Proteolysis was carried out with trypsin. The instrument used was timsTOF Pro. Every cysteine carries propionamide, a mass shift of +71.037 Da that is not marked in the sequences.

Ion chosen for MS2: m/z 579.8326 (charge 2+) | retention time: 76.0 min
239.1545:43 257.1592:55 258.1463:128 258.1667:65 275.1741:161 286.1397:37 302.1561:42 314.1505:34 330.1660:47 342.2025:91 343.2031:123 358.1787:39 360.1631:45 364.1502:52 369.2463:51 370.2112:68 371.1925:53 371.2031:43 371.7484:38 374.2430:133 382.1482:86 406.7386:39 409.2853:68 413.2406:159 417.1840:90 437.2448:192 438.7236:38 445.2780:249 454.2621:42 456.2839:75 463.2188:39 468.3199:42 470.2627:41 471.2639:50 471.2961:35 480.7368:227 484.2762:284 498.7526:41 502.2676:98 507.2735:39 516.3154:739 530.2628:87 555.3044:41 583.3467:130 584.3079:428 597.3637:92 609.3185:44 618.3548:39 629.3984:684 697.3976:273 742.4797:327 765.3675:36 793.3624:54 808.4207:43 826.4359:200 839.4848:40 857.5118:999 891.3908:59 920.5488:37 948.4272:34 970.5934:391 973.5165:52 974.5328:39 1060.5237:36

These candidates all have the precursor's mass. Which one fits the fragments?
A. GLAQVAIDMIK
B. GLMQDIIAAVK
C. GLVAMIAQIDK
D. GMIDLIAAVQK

D - GMIDLIAAVQK.

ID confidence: 99%
Interpreted peaks: 257.1592 -> y2-H2O, 258.1463 -> y2-NH3, 275.1741 -> y2, 302.1561 -> b3, 342.2025 -> internal IDL, 370.2112 -> internal AAVQ, 371.7484 -> y7 2+, 374.2430 -> y3, 413.2406 -> internal DLIA, 417.1840 -> b4, 445.2780 -> y4, 502.2676 -> a5, 516.3154 -> y5, 530.2628 -> b5, 629.3984 -> y6, 742.4797 -> y7, 839.4848 -> y8-H2O, 857.5118 -> y8, 970.5934 -> y9